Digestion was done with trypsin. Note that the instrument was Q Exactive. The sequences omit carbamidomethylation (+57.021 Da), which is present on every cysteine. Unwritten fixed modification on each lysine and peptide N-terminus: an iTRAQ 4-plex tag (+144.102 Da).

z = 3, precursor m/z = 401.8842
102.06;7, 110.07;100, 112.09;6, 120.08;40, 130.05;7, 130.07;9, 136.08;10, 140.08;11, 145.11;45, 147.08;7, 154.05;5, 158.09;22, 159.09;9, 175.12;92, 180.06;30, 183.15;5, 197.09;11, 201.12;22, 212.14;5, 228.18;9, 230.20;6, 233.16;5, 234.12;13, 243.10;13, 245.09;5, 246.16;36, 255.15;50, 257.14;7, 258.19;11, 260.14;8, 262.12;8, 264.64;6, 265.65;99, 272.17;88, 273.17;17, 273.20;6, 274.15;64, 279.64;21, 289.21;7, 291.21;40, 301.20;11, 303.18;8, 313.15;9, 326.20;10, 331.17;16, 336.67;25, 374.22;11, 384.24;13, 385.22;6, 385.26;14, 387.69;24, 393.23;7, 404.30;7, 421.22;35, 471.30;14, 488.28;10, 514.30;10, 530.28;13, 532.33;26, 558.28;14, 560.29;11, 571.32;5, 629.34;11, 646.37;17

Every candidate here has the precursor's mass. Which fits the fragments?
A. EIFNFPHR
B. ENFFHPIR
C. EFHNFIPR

EFHNFIPR, option C. How many b and y ions match? 2 for A, 3 for B and 10 for C.

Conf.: very high
Assigned peaks: {"102.06": "E immonium", "110.07": "H immonium", "112.09": "R-NH3 immonium", "120.08": "F immonium", "145.11": "cleaved tag", "158.09": "y_1-NH3", "175.12": "y_1", "234.12": "int(NF-CO)", "246.16": "a_1", "255.15": "y_2-NH3", "262.12": "int(NF)", "272.17": "y_2", "274.15": "b_1", "279.64": "b_3 2+", "336.67": "b_4 2+", "385.26": "y_3", "393.23": "a_2", "421.22": "b_2", "530.28": "a_3", "532.33": "y_4", "558.28": "b_3", "629.34": "y_5-NH3", "646.37": "y_5"}